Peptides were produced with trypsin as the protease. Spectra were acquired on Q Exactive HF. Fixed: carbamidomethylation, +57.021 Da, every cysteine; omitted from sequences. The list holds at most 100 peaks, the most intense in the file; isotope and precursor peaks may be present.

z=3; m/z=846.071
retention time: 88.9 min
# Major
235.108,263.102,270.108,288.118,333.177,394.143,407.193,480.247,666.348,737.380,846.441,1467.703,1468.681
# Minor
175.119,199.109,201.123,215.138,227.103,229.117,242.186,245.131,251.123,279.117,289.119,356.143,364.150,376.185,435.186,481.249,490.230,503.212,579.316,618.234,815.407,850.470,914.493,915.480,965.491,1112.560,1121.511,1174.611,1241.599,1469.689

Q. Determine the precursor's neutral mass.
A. That works out to 2535.191 Da: (m/z − 1.00728) × 3.

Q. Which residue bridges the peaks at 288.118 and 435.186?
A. The spacing of 147.068 matches phenylalanine (F), whose residue mass is 147.068.

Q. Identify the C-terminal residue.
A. Lysine, K.

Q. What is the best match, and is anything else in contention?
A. ATDFMFDLKPEEFDLASVFGEK
Match probability: 0.99
Also possible: none

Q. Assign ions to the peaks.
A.
mz,ion
333.177,y3 +GEK
480.247,y4 +F
579.316,y5 +V
666.348,y6 +S
737.380,y7 +A
850.470,y8 +L
965.491,y9 +D
1112.560,y10 +F
1241.599,y11 +E
1467.703,y13 +PE
288.118,b3 +ATD
435.186,b4 +F
270.108,b3-H2O
407.193,a4
199.109,int PE-CO
201.123,int DL-CO
227.103,int PE
229.117,int DL
235.108,int DF-CO
242.186,int LK
251.123,int FM-CO
263.102,int DF
279.117,int FM
356.143,int PEE
364.150,int TDF
376.185,int FDL
394.143,int DFM
503.212,int PEEF
289.119,b3 isotope
481.249,y4 isotope

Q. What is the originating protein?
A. EF-hand domain-containing protein (DPMN_034142, A0A9D4M6Z6), residues 337 to 358.

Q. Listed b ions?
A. b3 and b4.

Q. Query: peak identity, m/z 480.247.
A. You are looking at y4 at m/z 480.247, which corresponds to the last 4 residues (FGEK), charge 1+.